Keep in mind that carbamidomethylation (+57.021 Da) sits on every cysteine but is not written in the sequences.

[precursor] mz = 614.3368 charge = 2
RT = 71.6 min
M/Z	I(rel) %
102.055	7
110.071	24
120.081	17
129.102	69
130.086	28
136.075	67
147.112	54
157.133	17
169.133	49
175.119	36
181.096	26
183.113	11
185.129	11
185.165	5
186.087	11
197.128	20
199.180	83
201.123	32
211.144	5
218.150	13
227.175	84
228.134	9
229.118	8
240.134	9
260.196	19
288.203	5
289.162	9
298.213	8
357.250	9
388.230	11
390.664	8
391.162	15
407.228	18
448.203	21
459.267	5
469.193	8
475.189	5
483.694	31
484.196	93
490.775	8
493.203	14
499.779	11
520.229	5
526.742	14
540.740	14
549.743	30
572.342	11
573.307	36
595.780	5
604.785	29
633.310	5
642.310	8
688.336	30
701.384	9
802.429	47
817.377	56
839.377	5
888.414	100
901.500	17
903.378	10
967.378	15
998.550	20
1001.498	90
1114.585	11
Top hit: LILAEDNAVNR
Certainty: 99%
Chemical formula: C52H90N16O18
Calculated monoisotopic mass: 1226.6619 Da
Cleavages seen: 10 of 10
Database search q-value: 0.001
Precursor neutral mass: 1226.659 Da
Order not shown by the fragments: none
Fragment ions: 102.055 immonium E, 175.119 y1, 199.180 a2, 227.175 b2, 289.162 y2, 298.213 int(ILA), 388.230 y3, 459.267 y4, 573.307 y5, 688.336 y6, 817.377 y7, 888.414 y8, 1001.498 y9, 1114.585 y10

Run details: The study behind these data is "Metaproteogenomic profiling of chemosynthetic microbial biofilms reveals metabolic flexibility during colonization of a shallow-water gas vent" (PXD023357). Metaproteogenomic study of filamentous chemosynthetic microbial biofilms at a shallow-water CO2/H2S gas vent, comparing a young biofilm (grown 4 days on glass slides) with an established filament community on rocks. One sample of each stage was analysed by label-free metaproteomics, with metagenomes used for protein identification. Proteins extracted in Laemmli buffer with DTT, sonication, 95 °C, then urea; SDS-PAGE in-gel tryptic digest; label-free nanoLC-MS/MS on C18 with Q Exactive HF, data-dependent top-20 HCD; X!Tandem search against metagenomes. Recorded for this sample: organism: microbial mat metagenome (Epsilon- and Gammaproteobacteria); material: filamentous microbial biofilm; setting: shallow-water marine gas vent, about 3 m depth; extract: total protein, Laemmli buffer and urea, in-gel trypsin digest; method: label-free nanoLC-MS/MS, C18, Q Exactive HF, data-dependent acquisition. Digestion enzyme: trypsin.